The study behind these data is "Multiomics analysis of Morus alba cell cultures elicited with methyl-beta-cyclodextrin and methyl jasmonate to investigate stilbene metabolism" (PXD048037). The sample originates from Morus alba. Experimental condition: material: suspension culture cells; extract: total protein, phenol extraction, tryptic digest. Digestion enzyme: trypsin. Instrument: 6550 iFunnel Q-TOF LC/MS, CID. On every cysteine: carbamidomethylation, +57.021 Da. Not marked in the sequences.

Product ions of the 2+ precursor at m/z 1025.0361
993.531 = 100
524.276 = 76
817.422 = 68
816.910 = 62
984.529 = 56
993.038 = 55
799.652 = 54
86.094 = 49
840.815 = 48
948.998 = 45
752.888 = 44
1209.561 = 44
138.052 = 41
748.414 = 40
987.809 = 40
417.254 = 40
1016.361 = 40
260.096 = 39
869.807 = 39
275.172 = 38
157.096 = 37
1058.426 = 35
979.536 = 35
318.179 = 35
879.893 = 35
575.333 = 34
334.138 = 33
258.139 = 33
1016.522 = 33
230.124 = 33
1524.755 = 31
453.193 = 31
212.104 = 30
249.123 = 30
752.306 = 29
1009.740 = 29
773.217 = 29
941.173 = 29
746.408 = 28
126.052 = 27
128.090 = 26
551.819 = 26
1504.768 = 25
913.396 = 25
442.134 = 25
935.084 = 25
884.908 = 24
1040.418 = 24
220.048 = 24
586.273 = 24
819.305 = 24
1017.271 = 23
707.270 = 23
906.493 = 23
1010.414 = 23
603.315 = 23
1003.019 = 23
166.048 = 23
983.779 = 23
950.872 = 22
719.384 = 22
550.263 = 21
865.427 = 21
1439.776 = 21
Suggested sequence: FGIVEGLM[Oxidation]TTVHSITATQK, 90%
Modifications: oxidation on M8
Elemental formula: C90H149N23O29S
Calculated mass: 2048.0612 Da
Precursor mass error: -1.7 ppm
Backbone bonds with an ion: 6 of 18
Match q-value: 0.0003
Precursor neutral mass: 2048.058 Da
Order taken from the database: F1-I3, E5-G6, L7-T10, V11-H12, S13-T17, Q18-K19
Assignments: 275.172 (y_2) | 748.414 (y_7) | 984.529 (y_9) | 816.910 (y_15++) | 318.179 (b_3) | 417.254 (b_4) | 603.315 (b_6) | 258.139 (y_2-NH3) | 1439.776 (y_14-CH4SO) | 993.038 (precursor-CH4SO++) | 1016.522 (precursor-NH3++) | 86.094 (L/I immonium) | 993.531 (precursor-CH4SO++ isotope)